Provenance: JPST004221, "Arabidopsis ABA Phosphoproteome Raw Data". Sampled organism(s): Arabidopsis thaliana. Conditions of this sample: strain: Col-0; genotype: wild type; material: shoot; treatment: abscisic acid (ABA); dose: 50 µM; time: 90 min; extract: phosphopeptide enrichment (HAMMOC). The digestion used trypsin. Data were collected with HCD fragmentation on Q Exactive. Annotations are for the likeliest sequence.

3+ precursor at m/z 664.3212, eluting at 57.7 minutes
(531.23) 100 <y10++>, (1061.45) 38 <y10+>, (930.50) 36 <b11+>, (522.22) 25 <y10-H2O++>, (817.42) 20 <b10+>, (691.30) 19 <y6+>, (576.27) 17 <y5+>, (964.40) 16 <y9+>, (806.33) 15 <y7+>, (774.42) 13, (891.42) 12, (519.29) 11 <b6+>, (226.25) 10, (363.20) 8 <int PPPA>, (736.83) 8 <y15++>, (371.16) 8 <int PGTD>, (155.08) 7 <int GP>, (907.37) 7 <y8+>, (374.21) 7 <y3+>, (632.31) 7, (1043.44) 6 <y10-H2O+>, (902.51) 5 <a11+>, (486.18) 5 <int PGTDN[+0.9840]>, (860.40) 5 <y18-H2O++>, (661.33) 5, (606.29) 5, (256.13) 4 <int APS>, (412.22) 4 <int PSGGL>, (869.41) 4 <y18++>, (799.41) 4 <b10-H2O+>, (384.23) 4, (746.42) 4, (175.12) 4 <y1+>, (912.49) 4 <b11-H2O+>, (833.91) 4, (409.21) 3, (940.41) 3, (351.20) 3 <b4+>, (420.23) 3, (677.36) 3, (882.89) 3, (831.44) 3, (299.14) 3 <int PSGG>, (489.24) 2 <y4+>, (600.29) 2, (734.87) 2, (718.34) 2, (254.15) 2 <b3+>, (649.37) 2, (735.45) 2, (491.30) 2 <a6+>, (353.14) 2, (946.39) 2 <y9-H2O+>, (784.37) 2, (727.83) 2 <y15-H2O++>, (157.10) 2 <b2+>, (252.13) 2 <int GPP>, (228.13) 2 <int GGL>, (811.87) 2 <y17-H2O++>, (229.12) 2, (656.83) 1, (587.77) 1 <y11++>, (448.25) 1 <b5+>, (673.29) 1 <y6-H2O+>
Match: VGPPPAPSGGLPGTDN[+0.9840]SDQAR
Confidence in the match: 99%
Molecular formula: C83H131N25O32
Theoretical neutral mass: 1989.9392 Da
Precursor mass error: +1.3 ppm
Matched intensity: 81%
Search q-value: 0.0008
Precursor neutral mass: 1989.942 Da
Residues the ladder does not order: V1-G2, P7-G10, Q19-A20